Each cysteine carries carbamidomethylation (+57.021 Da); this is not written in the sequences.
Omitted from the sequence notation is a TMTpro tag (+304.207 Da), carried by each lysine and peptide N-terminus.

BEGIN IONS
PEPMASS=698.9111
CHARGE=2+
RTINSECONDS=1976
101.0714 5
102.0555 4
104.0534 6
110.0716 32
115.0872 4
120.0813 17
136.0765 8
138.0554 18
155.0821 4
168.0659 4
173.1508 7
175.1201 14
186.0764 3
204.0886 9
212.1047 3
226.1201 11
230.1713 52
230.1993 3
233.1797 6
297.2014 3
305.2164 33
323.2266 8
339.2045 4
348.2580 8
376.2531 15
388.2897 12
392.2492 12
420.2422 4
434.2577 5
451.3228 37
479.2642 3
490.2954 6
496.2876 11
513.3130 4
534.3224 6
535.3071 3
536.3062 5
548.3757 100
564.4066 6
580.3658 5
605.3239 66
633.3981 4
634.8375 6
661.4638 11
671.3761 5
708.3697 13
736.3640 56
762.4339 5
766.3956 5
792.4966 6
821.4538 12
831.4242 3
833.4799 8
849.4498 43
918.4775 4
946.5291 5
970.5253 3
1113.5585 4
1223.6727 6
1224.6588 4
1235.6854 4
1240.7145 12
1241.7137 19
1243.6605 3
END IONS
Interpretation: ANDMLPK
Match probability: 0.99
Modifications: only the fixed ones
Molecular formula: C49[13C]14H107N11[15N]4O17S
Monoisotopic mass: 1395.8041 Da
Precursor mass error: +2.5 ppm
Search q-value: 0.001
From protein: Tyrosine-protein kinase ABL2 (Abl2, Q4JIM5)
Protein positions: 831-837
Protein's organism: Mus musculus
Precursor neutral mass: 1395.808 Da
Residues whose order the peaks leave open: none
What each peak is: y1 = 451.3228, y2 = 548.3757, y3 = 661.4638, y4 = 792.4966, b1 = 376.2531, b2 = 490.2954, b3 = 605.3239, b4 = 736.3640, b5 = 849.4498, a1 = 348.2580, a4 = 708.3697, a5 = 821.4538, Imm-M = 104.0534, intact tag = 305.2164

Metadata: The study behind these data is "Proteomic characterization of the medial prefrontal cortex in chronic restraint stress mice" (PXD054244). The sample is from Mus musculus. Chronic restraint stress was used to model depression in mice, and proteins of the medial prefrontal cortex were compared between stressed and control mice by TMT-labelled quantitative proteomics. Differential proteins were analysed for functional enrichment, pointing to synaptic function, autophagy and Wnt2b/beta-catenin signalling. The sample: material: medial prefrontal cortex. Peptides were produced with trypsin as the protease. Note that the instrument was Orbitrap Fusion Lumos.